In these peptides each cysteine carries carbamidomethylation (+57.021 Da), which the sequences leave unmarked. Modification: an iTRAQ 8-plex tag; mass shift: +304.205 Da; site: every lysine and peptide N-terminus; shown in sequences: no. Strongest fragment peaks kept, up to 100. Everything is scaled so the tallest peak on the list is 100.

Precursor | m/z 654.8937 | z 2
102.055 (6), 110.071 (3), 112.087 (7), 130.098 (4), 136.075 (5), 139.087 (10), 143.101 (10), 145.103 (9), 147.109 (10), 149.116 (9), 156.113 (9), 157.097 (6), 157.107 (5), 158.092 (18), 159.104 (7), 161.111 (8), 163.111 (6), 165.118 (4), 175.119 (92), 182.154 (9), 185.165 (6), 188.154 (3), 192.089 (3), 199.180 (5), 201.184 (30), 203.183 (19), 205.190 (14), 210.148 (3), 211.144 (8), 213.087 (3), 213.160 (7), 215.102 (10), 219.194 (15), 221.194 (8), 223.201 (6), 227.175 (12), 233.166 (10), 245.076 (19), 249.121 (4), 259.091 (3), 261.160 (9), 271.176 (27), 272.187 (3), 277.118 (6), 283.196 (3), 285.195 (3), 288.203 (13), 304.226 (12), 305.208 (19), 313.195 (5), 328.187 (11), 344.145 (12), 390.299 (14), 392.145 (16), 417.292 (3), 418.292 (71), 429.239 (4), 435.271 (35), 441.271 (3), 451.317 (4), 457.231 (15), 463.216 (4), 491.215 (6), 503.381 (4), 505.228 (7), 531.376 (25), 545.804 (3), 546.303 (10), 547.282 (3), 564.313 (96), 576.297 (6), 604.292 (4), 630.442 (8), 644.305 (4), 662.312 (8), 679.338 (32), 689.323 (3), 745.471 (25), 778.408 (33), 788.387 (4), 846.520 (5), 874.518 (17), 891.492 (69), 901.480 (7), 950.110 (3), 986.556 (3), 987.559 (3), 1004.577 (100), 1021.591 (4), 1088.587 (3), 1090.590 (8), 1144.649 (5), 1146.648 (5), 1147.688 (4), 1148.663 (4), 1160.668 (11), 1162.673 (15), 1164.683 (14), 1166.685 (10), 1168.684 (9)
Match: ILVDEFLR
Confidence in the match: 99%
Molecular formula: C54[13C]7H101N14[15N]O16
Mass error: -2.1 ppm
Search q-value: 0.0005
Order not shown by the fragments: none
Peak labels:
564.31,y4
175.12,y1
418.29,b1
891.49,y7
435.27,y3
778.41,y6
679.34,y5
271.18,y2-NH3
745.47,b4
531.38,b2
245.08,int(DE)
158.09,y1-NH3
874.52,b5
392.15,int(DEF)
457.23,int(LVDE)
390.30,a1
288.20,y2
344.15,int(VDE)
328.19,int(LVD)
233.17,int(FL-CO)
546.30,y4-H2O
215.10,int(VD)
261.16,int(FL)
630.44,b3
662.31,y5-NH3
505.23,int(DEFL)
112.09,immonium R-NH3
213.16,int(LV)
491.22,int(VDEF)
277.12,int(EF)
102.06,immonium E
185.17,int(LV-CO)
846.52,a5
157.11,y1-H2O
1021.59,b6
503.38,a2
249.12,int(EF-CO)
547.28,y4-NH3

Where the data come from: Sample source (organism): Phaeodactylum tricornutum. Recorded for this sample: material: cells. Cleavage enzyme: trypsin. Instrument | LTQ Orbitrap Velos.